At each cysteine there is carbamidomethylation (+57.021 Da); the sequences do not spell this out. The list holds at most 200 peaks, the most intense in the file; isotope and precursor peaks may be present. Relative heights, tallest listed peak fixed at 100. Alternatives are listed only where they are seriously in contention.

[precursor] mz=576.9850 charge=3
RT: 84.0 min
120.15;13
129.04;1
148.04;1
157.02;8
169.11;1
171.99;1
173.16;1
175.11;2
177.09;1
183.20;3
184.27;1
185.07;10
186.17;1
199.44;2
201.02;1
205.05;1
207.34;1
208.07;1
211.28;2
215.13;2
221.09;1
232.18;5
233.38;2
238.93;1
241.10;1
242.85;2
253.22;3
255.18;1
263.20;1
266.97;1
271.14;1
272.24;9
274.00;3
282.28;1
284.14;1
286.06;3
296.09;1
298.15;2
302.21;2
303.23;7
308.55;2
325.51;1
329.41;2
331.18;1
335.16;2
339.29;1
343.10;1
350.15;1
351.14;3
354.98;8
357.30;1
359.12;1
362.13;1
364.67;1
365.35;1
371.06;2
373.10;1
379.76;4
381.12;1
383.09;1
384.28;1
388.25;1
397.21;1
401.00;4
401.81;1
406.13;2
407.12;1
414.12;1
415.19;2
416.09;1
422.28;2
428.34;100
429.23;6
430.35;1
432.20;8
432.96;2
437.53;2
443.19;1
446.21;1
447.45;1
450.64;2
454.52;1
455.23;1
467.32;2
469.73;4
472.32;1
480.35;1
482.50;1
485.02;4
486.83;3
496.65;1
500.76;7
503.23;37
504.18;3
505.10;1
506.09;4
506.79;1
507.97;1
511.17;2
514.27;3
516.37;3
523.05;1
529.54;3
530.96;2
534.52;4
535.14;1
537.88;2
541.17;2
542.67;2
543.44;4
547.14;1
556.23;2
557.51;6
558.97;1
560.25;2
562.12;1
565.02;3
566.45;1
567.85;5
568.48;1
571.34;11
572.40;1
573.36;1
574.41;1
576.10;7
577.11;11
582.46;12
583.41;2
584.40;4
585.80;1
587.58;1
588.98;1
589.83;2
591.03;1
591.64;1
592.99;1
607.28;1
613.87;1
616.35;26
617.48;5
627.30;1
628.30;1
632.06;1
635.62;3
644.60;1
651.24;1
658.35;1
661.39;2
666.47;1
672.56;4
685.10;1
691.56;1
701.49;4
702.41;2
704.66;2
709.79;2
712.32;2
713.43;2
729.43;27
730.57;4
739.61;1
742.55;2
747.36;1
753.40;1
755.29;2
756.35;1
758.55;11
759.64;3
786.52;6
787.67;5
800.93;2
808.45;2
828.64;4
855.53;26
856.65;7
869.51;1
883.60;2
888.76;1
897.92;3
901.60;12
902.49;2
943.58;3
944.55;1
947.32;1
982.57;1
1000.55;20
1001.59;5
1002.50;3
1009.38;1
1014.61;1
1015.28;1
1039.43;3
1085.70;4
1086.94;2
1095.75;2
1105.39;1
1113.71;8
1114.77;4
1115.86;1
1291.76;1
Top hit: RTGLPGFVDGLLAEAGR
Estimated confidence: firm, 99%
Calculated monoisotopic mass: 1727.9319 Da
Share of listed intensity explained: 46%
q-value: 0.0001
Protein: Guanylate kinase (gmk, A0A1S1P5K1)
Position in protein: 205-221
Taxon: Methylorubrum extorquens
Precursor neutral mass: 1727.933 Da
Residues whose order the peaks leave open: R1-L4, P5-G6, F7-V8, G10-L11
Ions assigned: 428.34 b4, 503.23 y5, 729.43 y7 or b7, 616.35 y6, 1000.55 y10 or b10, 120.15 immonium F, 901.60 y9, 582.46 b6, 571.34 precursor-H2O+++, 432.20 y4, 1113.71 b11, 303.23 y3, 786.52 y8, 557.51 b11++, 429.23 b4 iso1, 232.18 y2, 617.48 y6 iso1, 1114.77 b11 iso1, 828.64 b8, 504.18 y5 iso1, 943.58 b9, 175.11 y1, 583.41 b6 iso1, 902.49 y9 iso1, 944.55 b9 iso1

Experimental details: Sample origin: Methylorubrum extorquens PA1. Recorded for this sample: strain: PA1; material: bacterial cells; setting: in planta (Arabidopsis thaliana phyllosphere). Enzyme: trypsin. The instrument was Orbitrap Fusion, and the fragmentation method was HCD. Fragment tolerance: 0.5 m/z.